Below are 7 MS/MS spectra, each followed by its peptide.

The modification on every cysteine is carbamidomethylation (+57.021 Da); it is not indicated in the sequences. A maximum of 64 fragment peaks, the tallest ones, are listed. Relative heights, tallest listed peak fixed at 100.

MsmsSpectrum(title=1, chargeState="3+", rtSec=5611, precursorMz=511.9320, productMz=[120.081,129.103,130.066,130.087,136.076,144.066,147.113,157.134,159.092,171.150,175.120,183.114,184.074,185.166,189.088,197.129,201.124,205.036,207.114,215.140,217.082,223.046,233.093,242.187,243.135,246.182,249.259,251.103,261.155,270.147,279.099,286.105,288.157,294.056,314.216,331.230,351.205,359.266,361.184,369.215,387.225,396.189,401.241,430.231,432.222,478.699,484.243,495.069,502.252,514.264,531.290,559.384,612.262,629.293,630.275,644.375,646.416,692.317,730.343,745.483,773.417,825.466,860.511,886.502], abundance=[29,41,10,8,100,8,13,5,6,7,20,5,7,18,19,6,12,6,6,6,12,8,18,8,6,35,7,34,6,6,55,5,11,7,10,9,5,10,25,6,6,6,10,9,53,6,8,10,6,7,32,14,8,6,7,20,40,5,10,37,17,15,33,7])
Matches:
- DTSATTALELVAGER (prob. 99%)
Assignments: y1+ = 175.12, a2+ = 189.09, b2+ = 217.08, b3-H2O+ = 286.11, y3+ = 361.18, TTAL internal = 387.23, y4+ = 432.22, y5-NH3+ = 514.26, y5+ = 531.29, b7-H2O+ = 630.28, y6+ = 644.38, y7+ = 773.42, y8+ = 886.50

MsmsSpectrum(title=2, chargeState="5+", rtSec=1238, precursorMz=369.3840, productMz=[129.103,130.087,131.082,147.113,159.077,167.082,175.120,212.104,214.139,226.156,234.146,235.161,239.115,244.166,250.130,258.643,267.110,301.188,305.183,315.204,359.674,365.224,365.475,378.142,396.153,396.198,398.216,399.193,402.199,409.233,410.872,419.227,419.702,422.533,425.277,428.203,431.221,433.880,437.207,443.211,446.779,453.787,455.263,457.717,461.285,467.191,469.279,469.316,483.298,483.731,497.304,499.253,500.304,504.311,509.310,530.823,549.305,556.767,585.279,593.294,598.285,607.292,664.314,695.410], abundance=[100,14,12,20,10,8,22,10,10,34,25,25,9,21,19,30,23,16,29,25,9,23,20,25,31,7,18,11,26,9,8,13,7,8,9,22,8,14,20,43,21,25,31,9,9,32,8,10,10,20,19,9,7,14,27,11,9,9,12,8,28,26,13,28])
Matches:
- HEEAPGHRPTTNPNASK (prob. 99%)
Assignments: y1-H2O+ = 129.10, y1-NH3+ = 130.09, y1+ = 147.11, y2+ = 234.15, a2+ = 239.12, y5-NH3++ = 250.13, y5++ = 258.64, b2+ = 267.11, y3+ = 305.18, b3-H2O+ = 378.14, b3+ = 396.15, y4-NH3+ = 402.20, y4+ = 419.23, b12+++ = 443.21, b8++ = 457.72, b4+ = 467.19, y5-NH3+ = 499.25, b10++ = 556.77, b11-H2O++ = 598.29, b11++ = 607.29, b12++ = 664.31

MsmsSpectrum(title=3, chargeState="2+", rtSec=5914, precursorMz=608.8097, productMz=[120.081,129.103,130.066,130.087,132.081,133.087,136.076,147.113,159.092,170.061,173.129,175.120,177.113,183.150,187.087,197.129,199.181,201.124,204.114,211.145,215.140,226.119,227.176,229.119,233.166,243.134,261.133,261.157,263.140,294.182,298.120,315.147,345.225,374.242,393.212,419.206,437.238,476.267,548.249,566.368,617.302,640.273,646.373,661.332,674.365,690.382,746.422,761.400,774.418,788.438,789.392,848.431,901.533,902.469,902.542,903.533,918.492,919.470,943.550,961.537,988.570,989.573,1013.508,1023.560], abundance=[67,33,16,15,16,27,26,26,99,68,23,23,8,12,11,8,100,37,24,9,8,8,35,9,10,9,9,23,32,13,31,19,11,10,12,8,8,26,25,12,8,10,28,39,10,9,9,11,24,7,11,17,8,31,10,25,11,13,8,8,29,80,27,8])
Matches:
- WQLDNWLNK (prob. 99%)
Assignments: y1-H2O+ = 129.10, y1-NH3+ = 130.09, y1+ = 147.11, imm(W) = 159.09, y2+ = 261.16, b2-NH3+ = 298.12, b2+ = 315.15, y3+ = 374.24, b5-NH3+ = 640.27, y5+ = 674.37, y6+ = 789.39, y7+ = 902.47, y8-NH3+ = 1013.51

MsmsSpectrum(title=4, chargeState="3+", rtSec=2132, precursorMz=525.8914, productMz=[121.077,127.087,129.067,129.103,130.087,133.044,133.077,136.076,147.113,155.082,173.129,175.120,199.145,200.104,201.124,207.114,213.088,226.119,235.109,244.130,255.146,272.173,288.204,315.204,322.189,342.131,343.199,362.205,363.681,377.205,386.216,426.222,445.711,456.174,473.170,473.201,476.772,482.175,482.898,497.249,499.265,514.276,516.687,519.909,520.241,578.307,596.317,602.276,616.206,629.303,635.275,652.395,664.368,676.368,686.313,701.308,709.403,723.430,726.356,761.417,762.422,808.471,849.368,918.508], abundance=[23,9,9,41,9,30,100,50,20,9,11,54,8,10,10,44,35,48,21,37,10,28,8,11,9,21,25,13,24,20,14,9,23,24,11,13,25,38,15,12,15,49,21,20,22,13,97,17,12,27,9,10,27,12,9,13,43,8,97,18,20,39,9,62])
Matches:
- YAPDENCPDQNPR (prob. 99%)
Assignments: imm(C(cam)) = 133.04, imm(Y) = 136.08, y1+ = 175.12, a2+ = 207.11, b2+ = 235.11, y2-NH3+ = 255.15, y2+ = 272.17, PDE internal = 342.13, y6++ = 363.68, y3+ = 386.22, PDEN internal = 456.17, y4-NH3+ = 497.25, y4+ = 514.28, PDENC internal = 616.21, y5+ = 629.30, y6+ = 726.36

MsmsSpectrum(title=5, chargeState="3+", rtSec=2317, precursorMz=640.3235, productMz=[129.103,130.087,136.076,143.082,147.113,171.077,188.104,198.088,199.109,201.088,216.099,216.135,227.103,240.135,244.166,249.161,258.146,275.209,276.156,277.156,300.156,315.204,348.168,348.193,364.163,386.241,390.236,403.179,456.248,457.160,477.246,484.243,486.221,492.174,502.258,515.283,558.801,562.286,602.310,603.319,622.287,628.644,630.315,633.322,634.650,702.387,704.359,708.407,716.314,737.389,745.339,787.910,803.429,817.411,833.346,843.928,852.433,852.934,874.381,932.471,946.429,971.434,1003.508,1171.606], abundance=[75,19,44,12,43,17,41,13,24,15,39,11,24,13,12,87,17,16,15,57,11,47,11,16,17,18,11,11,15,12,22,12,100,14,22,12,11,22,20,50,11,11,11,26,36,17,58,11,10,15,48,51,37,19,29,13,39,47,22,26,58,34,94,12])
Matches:
- NTETSKSPEKDVPMVEK (prob. 99%)
Assignments: y1-H2O+ = 129.10, y1-NH3+ = 130.09, y1+ = 147.11, a2+ = 188.10, b2-H2O+ = 198.09, b2+ = 216.10, y2-H2O+ = 258.15, y2+ = 276.16, y16+++ = 602.31, y5+ = 603.32, precursor-NH3+++ = 634.65, y6+ = 702.39, y13++ = 737.39, y14++ = 787.91, y7+ = 817.41, y15++ = 852.43, y15++ isotope = 852.93, y10+ = 1171.61

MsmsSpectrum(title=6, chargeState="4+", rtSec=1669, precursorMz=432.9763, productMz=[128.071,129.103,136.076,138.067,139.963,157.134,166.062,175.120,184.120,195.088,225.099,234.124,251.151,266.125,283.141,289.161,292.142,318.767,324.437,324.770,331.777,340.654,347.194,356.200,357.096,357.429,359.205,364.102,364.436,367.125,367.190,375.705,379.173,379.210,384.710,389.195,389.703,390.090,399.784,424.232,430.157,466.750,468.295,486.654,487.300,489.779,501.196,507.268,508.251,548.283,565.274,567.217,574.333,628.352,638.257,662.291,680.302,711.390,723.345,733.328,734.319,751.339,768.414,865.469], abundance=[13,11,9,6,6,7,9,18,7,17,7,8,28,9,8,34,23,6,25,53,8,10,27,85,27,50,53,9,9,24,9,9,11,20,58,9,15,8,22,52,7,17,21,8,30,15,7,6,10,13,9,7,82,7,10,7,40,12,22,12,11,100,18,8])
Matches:
- IHQEGDALPGHSKPSR (prob. 99%)
Assignments: y1+ = 175.12, GH internal = 195.09, HS internal = 225.10, b2+ = 251.15, HQ internal = 266.13, b5++ = 283.14, y8+++ = 289.16, PGH internal = 292.14, b6++ = 340.65, y6-H2O++ = 347.19, y6++ = 356.20, y3+ = 359.21, y7-H2O++ = 375.71, PGHS internal = 379.17, b3+ = 379.21, y7++ = 384.71, y8-H2O++ = 424.23, QEGD internal = 430.16, y4+ = 487.30, y9++ = 489.78, PGHSK internal = 507.27, b4+ = 508.25, b5+ = 565.27, y5+ = 574.33, b6-H2O+ = 662.29, b6+ = 680.30, y6+ = 711.39, a7+ = 723.35, b7-H2O+ = 733.33, b7-NH3+ = 734.32, b7+ = 751.34, y7+ = 768.41, y8+ = 865.47

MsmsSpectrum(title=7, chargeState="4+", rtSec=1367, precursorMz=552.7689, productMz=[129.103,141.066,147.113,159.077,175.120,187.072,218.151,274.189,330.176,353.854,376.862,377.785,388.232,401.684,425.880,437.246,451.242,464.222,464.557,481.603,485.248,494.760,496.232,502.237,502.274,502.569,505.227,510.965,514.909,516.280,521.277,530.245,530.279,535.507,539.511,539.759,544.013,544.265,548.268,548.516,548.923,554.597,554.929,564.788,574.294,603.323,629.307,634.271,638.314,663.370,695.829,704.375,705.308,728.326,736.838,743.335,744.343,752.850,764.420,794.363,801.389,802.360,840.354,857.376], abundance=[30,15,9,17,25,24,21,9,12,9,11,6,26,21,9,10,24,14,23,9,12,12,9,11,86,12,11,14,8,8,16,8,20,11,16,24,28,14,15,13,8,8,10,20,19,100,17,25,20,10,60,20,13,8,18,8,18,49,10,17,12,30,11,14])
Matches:
- RKPGSHTHSASEDNTTNNVR (prob. 99%)
Assignments: SA-H2O internal = 141.07, SA internal = 159.08, y1+ = 175.12, y2+ = 274.19, b9+++ = 330.18, b10+++ = 353.85, y3+ = 388.23, b12+++ = 425.88, b8++ = 451.24, b13+++ = 464.22, b13+++ isotope = 464.56, y4-NH3+ = 485.25, b9++ = 494.76, b14+++ = 502.24, y4+ = 502.27, b14+++ isotope = 502.57, b10-H2O++ = 521.28, b10++ = 530.28, precursor-H2O++++ = 548.27, precursor-NH3++++ = 548.52, b11-H2O++ = 564.79, y5+ = 603.32, b12-H2O++ = 629.31, b12++ = 638.31, b6+ = 663.37, b13++ = 695.83, y6+ = 704.38, b14-NH3++ = 744.34, b14++ = 752.85, b7+ = 764.42, b15-H2O++ = 794.36, y7-NH3+ = 801.39

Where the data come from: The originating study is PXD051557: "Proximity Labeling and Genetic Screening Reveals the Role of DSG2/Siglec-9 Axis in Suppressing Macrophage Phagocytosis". The sample under study is from Homo sapiens. Conditions of this sample: strain: A375 melanoma cell line; material: cells; extract: streptavidin enrichment of biotinylated proteins. The digestion used trypsin. The instrument was Q Exactive, and the fragmentation method was HCD.